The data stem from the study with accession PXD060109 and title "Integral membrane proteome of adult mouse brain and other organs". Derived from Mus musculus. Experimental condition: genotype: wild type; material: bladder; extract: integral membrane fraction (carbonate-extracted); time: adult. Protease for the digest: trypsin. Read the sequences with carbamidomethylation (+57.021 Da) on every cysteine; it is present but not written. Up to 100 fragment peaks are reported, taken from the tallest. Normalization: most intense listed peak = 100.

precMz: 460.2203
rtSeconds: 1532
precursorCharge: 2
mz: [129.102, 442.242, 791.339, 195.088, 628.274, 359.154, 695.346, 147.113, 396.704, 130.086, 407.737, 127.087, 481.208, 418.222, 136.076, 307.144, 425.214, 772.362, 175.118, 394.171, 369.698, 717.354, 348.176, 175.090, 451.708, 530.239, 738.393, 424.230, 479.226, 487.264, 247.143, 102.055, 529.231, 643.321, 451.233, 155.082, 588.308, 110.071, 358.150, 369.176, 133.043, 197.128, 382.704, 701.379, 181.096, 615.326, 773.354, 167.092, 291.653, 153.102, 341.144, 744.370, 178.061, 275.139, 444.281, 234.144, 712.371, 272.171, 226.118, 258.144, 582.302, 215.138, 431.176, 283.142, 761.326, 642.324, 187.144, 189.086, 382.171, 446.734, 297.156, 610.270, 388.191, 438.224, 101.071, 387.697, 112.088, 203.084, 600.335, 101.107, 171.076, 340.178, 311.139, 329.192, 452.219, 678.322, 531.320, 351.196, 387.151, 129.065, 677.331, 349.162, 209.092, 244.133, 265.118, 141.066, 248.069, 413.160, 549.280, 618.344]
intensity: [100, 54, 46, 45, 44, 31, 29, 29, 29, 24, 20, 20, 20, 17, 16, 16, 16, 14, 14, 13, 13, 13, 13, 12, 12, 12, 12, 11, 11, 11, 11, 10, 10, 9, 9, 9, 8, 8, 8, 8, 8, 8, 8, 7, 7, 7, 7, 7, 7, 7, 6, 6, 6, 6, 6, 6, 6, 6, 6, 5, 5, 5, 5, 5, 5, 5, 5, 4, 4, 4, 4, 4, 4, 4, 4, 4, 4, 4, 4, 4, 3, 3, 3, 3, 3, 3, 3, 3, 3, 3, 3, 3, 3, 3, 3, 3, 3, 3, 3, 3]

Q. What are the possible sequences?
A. KYFSSCK - 99%

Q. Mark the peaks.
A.
  147.113 y1
  307.144 y2
  394.171 y3
  481.208 y4
  628.274 y5
  791.339 y6
  129.102 y1-H2O
  130.086 y1-NH3
  610.270 y5-H2O
  275.139 b2-NH3
  101.107 a1
  451.708 prec-NH3++
  133.043 C(cam) immonium
  136.076 Y immonium